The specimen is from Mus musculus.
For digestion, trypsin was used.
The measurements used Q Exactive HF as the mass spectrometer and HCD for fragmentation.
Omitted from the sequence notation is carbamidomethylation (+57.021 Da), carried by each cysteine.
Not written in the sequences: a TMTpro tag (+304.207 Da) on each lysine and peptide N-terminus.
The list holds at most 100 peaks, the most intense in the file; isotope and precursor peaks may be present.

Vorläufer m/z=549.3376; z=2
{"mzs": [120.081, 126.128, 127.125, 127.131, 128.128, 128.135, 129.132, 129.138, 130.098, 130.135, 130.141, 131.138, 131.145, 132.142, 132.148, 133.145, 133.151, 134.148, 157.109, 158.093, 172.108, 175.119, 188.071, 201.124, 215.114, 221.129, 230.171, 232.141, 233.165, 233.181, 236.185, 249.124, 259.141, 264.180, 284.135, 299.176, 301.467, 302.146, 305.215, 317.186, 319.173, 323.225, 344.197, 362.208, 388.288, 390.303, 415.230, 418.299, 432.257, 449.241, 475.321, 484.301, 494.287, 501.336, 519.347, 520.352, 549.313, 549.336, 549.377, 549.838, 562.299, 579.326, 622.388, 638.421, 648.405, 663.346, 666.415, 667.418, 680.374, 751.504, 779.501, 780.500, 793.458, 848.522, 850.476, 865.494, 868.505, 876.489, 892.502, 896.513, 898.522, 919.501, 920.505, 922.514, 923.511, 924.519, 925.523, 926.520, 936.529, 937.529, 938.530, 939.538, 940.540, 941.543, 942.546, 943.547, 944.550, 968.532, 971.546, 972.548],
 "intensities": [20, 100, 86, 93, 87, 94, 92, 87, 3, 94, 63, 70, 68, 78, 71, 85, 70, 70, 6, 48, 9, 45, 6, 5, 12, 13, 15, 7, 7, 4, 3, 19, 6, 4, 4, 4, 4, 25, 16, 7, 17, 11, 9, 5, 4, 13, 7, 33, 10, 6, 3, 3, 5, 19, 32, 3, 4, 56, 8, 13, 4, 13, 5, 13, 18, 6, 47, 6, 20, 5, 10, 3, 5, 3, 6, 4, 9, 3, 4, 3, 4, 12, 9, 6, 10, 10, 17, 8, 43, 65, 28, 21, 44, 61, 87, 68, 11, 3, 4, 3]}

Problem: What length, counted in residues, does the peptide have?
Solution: Number of residues: 7.

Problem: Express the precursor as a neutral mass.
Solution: 1096.661 Da = 2 × (m/z − 1.00728).

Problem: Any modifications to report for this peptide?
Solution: Nope.

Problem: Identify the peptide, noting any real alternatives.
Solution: LTFISGR
ID confidence: very high
Could also be: n/a

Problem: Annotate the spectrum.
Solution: {"120.08": "imm. F", "126.13": "tag reporter", "127.13": "tag reporter", "127.13": "tag reporter", "128.13": "tag reporter", "128.14": "tag reporter", "129.13": "tag reporter", "129.14": "tag reporter", "130.14": "tag reporter", "130.14": "tag reporter", "131.14": "tag reporter", "131.15": "tag reporter", "132.14": "tag reporter", "132.15": "tag reporter", "133.15": "tag reporter", "133.15": "tag reporter", "134.15": "tag reporter", "157.11": "y1-H2O", "158.09": "y1-NH3", "175.12": "y1", "215.11": "y2-NH3", "232.14": "y2", "302.15": "y3-NH3", "305.22": "intact tag", "319.17": "y3", "344.20": "int(TFI-H2O)", "362.21": "int(TFI)", "390.30": "a1", "415.23": "y4-NH3", "418.30": "b1", "432.26": "y4", "449.24": "int(TFIS)", "501.34": "b2-H2O", "519.35": "b2", "520.35": "b2 M+1", "549.34": "prec(2+)", "549.84": "prec(2+) M+1", "562.30": "y5-NH3", "579.33": "y5", "638.42": "a3", "648.41": "b3-H2O", "663.35": "y6-NH3", "666.42": "b3", "667.42": "b3 M+1", "680.37": "y6", "751.50": "a4", "779.50": "b4", "780.50": "b4 M+1", "848.52": "b5-H2O"}

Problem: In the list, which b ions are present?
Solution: b1, b2, b3 and b4.

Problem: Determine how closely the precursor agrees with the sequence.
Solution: The m/z calculates to 549.3355, so the error is +3.7 ppm.

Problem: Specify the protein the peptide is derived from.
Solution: Signal peptidase complex subunit 2 (Spcs2, Q9CYN2), residues 174 to 180.

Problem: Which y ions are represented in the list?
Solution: y1, y2, y3, y4, y5 and y6.